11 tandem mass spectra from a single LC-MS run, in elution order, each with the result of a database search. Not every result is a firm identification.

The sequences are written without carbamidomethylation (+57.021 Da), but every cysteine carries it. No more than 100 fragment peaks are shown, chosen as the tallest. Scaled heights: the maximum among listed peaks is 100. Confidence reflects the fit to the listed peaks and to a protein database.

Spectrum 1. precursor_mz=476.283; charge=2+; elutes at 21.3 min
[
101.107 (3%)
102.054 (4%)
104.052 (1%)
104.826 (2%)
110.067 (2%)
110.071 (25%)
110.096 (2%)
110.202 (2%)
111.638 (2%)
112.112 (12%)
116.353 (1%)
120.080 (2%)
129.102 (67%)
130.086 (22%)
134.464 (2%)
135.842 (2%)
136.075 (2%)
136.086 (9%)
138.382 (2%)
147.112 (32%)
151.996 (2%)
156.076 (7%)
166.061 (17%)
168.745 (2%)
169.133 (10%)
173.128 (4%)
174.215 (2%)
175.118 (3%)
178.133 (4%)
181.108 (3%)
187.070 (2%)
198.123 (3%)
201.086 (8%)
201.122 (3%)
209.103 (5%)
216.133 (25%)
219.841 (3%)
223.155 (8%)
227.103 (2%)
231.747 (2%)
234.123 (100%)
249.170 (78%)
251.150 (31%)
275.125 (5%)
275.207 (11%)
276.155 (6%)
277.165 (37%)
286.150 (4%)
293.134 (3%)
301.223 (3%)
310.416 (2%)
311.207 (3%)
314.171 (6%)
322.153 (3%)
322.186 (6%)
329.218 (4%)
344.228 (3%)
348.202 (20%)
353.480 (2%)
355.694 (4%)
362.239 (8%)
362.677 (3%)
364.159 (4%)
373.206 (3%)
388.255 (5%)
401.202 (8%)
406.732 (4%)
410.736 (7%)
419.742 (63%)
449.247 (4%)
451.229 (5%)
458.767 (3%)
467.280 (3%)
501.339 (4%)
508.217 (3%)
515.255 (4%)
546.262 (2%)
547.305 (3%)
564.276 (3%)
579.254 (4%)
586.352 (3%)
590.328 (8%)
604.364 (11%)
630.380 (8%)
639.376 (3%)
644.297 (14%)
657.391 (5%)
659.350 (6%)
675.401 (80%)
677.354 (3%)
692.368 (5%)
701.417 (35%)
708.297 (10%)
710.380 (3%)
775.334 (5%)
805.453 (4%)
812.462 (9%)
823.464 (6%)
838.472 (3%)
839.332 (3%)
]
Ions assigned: none made
Plausible peptides: not identified

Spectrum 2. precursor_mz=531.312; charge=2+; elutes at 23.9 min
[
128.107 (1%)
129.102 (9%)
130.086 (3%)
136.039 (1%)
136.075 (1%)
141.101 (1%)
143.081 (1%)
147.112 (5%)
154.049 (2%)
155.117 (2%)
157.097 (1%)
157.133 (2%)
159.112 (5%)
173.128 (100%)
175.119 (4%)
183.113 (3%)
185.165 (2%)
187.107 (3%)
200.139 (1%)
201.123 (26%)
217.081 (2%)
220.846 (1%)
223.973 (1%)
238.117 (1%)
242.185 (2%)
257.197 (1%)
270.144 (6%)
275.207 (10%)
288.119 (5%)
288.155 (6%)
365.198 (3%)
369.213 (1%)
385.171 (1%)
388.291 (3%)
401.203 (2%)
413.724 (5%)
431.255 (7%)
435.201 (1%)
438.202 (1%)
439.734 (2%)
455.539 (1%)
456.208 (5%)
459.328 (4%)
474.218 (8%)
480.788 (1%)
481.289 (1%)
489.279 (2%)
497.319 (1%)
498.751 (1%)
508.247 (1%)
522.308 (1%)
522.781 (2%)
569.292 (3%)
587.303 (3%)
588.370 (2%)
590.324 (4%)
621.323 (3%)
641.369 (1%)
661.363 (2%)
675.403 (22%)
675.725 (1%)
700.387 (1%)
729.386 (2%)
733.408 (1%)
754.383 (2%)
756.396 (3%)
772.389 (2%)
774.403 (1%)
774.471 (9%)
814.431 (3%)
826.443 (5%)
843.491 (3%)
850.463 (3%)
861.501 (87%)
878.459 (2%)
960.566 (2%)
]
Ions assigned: 129.102 = y1-H2O, 130.086 = y1-NH3, 147.112 = y1, 159.112 = internal VS-CO, 173.128 = a2, 183.113 = b2-H2O, 187.107 = internal VS, 201.123 = b2, 270.144 = b3-H2O, 288.155 = b3, 431.255 = y7(2+), 480.788 = y8(2+), 481.289 = y8(2+) 13C, 522.308 = precursor-H2O(2+), 700.387 = b6, 774.471 = y6, 843.491 = y7-H2O, 861.501 = y7, 960.566 = y8
Plausible peptides:
  TVSLK[+42.0106]EKSK: likely
  TVSLKEK[+42.0106]SK: unlikely

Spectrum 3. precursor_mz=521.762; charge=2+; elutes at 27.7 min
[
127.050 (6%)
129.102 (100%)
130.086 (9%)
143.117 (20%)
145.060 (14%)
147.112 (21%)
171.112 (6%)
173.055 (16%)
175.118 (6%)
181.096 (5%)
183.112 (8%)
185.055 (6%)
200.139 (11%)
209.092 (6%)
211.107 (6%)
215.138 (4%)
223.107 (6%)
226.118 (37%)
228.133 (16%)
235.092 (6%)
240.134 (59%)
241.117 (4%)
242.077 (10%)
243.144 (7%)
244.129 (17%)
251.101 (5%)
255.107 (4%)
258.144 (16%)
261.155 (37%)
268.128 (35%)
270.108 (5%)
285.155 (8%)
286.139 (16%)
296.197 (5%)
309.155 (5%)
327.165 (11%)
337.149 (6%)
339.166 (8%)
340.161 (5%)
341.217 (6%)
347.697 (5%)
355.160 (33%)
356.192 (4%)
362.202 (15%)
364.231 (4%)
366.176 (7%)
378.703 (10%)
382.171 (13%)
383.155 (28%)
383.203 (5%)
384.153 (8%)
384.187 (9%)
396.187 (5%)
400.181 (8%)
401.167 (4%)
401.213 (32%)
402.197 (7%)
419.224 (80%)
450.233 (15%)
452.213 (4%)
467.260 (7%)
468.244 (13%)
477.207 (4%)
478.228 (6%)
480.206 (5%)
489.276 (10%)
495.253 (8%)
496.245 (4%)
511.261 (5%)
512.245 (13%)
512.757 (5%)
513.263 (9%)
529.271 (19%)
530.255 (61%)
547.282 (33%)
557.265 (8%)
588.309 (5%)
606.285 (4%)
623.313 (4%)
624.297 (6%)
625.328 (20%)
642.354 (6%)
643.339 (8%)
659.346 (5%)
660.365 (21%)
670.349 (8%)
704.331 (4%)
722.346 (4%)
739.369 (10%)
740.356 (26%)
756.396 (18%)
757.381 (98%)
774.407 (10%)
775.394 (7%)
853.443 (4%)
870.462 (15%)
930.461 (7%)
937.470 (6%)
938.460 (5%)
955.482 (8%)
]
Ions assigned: 129.102 = y1-H2O, 130.086 = y1-NH3, 143.117 = internal GL-CO, 145.060 = a2, 147.112 = y1, 171.112 = internal GL, 173.055 = b2, 183.112 = internal LN[-17.0265]-CO, 211.107 = internal LN[-17.0265], 243.144 = y2-H2O, 244.129 = y2-NH3, 258.144 = a3, 261.155 = y2, 268.128 = b3-H2O, 286.139 = b3, 339.166 = internal N[-17.0265]LQ, 355.160 = a4, 362.202 = y3, 383.155 = b4, 396.187 = internal N[-17.0265]LQG, 401.213 = y4-H2O, 402.197 = y4-NH3, 419.224 = y4, 478.228 = b5-H2O, 512.757 = precursor-H2O(2+), 529.271 = y5-H2O, 530.255 = y5-NH3, 547.282 = y5, 606.285 = b6-H2O, 624.297 = b6, 642.354 = y6-H2O, 643.339 = y6-NH3, 660.365 = y6, 739.369 = y7-H2O, 740.356 = y7-NH3, 757.381 = y7, 853.443 = y8-NH3, 870.462 = y8
Plausible peptides:
  DGLN[-17.0265]LQGTNK: likely

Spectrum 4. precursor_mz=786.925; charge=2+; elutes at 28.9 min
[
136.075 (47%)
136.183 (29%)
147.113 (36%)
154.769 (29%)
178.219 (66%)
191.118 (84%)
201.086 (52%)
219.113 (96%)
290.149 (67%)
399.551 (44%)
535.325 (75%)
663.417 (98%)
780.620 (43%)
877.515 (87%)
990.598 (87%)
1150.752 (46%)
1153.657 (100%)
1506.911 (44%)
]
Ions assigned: 136.075 = imm Y, 147.113 = y1, 191.118 = a2, 201.086 = internal AE, 219.113 = b2, 290.149 = b3, 535.325 = y4, 663.417 = y5, 877.515 = y7, 990.598 = y8, 1153.657 = y9
Plausible peptides:
  FAAEYLVDKPYKK as its M+1 isotope: confident
PTMs: none
Chemical formula: C76H114N16O20
Backbone bonds with an ion: 8 of 12

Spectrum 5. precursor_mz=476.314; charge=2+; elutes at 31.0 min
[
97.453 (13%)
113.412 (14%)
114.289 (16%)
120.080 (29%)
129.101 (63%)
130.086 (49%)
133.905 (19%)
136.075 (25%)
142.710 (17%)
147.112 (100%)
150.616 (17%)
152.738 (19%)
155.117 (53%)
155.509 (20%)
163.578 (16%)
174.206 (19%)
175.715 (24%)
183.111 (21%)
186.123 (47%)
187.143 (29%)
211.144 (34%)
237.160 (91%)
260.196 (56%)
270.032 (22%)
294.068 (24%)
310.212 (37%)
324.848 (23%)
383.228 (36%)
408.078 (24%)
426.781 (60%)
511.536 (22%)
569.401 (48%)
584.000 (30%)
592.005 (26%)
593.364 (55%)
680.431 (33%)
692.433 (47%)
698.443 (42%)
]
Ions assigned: 129.101 = y1-H2O, 130.086 = y1-NH3, 147.112 = y1, 211.144 = internal PL, 237.160 = b2-NH3, 260.196 = y2, 310.212 = internal PLV, 383.228 = b3, 569.401 = y5, 593.364 = b5, 680.431 = y6-H2O, 692.433 = b6, 698.443 = y6
Plausible peptides:
  [+26.0157]-VKEPLVLK: probable
PTMs: an acetaldehyde adduct on the N-terminus
Backbone bonds with an ion: 5 of 7

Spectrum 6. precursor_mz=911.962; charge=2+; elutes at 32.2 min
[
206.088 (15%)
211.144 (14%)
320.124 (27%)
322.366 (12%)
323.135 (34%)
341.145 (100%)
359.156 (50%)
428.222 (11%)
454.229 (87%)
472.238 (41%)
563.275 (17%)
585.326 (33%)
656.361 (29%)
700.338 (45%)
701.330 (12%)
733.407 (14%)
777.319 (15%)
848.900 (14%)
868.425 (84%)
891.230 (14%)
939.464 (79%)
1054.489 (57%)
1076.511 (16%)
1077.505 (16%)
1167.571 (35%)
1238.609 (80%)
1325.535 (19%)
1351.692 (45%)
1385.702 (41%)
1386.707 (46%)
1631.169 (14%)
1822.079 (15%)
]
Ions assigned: 341.145 = b4-H2O, 359.156 = b4, 454.229 = b5-H2O, 472.238 = b5, 563.275 = y6, 585.326 = b6, 656.361 = b7, 700.338 = y7, 868.425 = y9, 939.464 = y10, 1054.489 = y11, 1167.571 = y12, 1238.609 = y13, 1351.692 = y14
Plausible peptides:
  [+26.0157]-SGSTIIALDAPAHGQSSGK: probable
PTMs: an acetaldehyde adduct on the N-terminus
Backbone bonds with an ion: 9 of 18

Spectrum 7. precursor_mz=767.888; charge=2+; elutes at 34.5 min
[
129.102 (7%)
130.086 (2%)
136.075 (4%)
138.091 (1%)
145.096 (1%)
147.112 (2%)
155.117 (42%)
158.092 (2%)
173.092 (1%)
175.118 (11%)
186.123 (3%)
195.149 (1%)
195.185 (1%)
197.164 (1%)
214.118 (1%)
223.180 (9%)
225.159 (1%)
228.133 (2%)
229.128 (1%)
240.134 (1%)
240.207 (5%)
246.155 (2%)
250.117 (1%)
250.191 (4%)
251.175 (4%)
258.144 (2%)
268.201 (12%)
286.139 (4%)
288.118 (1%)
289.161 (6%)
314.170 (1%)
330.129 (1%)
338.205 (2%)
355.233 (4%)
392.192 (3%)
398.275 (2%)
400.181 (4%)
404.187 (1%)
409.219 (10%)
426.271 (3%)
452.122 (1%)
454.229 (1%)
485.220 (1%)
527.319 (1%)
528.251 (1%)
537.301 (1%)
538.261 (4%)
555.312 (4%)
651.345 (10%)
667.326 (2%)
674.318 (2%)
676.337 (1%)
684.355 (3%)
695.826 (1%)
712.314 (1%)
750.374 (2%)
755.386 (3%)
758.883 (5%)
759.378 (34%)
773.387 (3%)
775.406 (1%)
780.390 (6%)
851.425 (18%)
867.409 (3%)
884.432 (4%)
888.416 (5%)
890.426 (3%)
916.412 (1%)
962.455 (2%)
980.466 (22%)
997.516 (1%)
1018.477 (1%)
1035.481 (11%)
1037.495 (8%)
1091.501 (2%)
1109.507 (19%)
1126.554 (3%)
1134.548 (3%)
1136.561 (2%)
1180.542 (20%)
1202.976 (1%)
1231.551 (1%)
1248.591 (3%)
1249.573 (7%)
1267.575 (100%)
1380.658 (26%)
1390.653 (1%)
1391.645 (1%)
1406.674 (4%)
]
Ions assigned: 136.075 = imm Y, 155.117 = b1, 158.092 = y1-NH3, 175.118 = y1, 229.128 = y2-NH3, 240.207 = a2, 246.155 = y2, 250.191 = b2-H2O, 251.175 = b2-NH3, 268.201 = b2, 288.118 = internal SAE, 314.170 = internal AEI, 330.129 = internal AEE, 338.205 = b3-NH3, 355.233 = b3, 392.192 = y3-NH3, 398.275 = a4, 409.219 = y3, 426.271 = b4, 527.319 = a5, 537.301 = b5-H2O, 538.261 = y4, 555.312 = b5, 651.345 = y5, 667.326 = b6-NH3, 684.355 = b6, 755.386 = b7, 758.883 = precursor-H2O(2+), 759.378 = precursor-NH3(2+), 780.390 = y6, 851.425 = y7, 867.409 = b8-NH3, 884.432 = b8, 962.455 = y8-H2O, 980.466 = y8, 997.516 = b9, 1091.501 = y9-H2O, 1109.507 = y9, 1126.554 = b10, 1180.542 = y10, 1249.573 = y11-H2O, 1267.575 = y11, 1380.658 = y12
Plausible peptides:
  [+26.0157]-KLSAEEAEIEYAR: probable
PTMs: an acetaldehyde adduct on the N-terminus
Backbone bonds with an ion: 12 of 12

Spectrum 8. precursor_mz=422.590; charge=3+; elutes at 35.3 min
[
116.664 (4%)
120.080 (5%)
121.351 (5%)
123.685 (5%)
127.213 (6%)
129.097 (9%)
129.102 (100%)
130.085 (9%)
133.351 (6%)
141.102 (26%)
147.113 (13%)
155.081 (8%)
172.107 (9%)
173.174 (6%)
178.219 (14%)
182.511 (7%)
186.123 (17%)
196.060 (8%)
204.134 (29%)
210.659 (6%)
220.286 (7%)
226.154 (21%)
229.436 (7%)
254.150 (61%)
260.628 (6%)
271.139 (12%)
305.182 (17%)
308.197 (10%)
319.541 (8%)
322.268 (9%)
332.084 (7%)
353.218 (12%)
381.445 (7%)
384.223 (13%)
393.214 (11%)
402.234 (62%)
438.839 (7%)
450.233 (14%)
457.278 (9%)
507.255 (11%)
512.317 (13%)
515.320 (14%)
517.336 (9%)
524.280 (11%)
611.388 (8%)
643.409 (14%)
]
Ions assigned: 129.102 = y1-H2O, 130.085 = y1-NH3, 147.113 = y1, 186.123 = y2-H2O, 204.134 = y2, 226.154 = a2, 254.150 = b2, 271.139 = internal NVG, 305.182 = y3, 353.218 = b3, 384.223 = y4-H2O, 393.214 = b4-NH3, 402.234 = y4, 450.233 = b5-NH3, 457.278 = y10(2+), 507.255 = b6-NH3, 515.320 = y5, 524.280 = b6, 643.409 = y6
Plausible peptides:
  [+26.0157]-LNVGGGVKIPTGK: probable
PTMs: an acetaldehyde adduct on the N-terminus
Backbone bonds with an ion: 9 of 12

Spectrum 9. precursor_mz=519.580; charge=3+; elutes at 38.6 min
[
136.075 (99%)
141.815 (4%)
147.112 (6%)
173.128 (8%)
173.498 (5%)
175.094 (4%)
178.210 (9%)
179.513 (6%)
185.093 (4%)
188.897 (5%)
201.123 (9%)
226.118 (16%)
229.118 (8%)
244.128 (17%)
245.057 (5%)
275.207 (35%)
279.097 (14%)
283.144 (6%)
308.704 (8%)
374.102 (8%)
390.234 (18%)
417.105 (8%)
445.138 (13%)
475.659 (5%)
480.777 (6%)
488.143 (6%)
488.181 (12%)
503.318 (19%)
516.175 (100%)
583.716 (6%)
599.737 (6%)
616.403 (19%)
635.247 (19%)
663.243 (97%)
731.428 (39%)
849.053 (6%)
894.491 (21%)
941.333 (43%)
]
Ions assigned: 136.075 = imm Y, 147.112 = y1, 201.123 = internal DL-CO, 229.118 = internal DL, 244.128 = internal DK, 245.057 = b2, 275.207 = y2, 279.097 = internal YD, 308.704 = y5(2+), 374.102 = b3, 390.234 = y3, 445.138 = b4, 488.181 = a5, 503.318 = y4, 516.175 = b5, 616.403 = y5, 635.247 = a6, 663.243 = b6, 731.428 = y6, 894.491 = y7, 941.333 = b8
Plausible peptides:
  M[+15.9949]D[-18.0106]EAAFYDLIDKK: likely
  M[+15.9949]DE[-18.0106]AAFYDLIDKK: unlikely

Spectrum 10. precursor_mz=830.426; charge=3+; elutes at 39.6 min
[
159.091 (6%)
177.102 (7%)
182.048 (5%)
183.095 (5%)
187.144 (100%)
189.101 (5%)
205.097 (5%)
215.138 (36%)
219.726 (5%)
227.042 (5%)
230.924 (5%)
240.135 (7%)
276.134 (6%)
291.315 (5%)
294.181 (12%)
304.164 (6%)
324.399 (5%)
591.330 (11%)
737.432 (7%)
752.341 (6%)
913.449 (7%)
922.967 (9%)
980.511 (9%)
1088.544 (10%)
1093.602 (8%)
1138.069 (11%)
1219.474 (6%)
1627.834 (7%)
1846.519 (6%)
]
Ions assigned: 159.091 = imm W, 177.102 = internal GF-CO, 187.144 = a2, 205.097 = internal GF, 215.138 = b2, 276.134 = internal FQ, 294.181 = y2, 304.164 = internal VGF, 591.330 = y4-H2O, 737.432 = y5, 913.449 = y14-H2O(2+), 980.511 = y7, 1088.544 = y17(2+), 1093.602 = y8, 1138.069 = y18(2+), 1627.834 = y12
Plausible peptides:
  TIVGFQSEYDQKLNEKW[+15.9949]LFK: unlikely

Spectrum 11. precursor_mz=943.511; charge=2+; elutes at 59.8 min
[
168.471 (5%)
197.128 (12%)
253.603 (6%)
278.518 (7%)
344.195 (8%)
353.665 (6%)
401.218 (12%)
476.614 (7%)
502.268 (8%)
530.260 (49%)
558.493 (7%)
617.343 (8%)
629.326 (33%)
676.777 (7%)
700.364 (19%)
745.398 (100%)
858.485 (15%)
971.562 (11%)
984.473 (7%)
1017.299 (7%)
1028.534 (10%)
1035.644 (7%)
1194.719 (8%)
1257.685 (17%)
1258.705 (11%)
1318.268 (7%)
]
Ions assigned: 197.128 = b2, 344.195 = b3, 401.218 = b4, 502.268 = a5, 530.260 = b5, 629.326 = b6, 700.364 = b7, 745.398 = y6, 858.485 = y7, 971.562 = y8, 1028.534 = b10, 1257.685 = y11
Plausible peptides:
  [+26.0157]-IGFGEVASQLLPPFTRQ: probable
PTMs: an acetaldehyde adduct on the N-terminus
Backbone bonds with an ion: 9 of 16

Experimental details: Organism of origin: Flavobacterium johnsoniae UW101. Recorded for this sample: strain: UW101; extract: SDS-PAGE gel bands, trypsin digest. Protein digestion was performed with trypsin. Instrument = Orbitrap Fusion Lumos.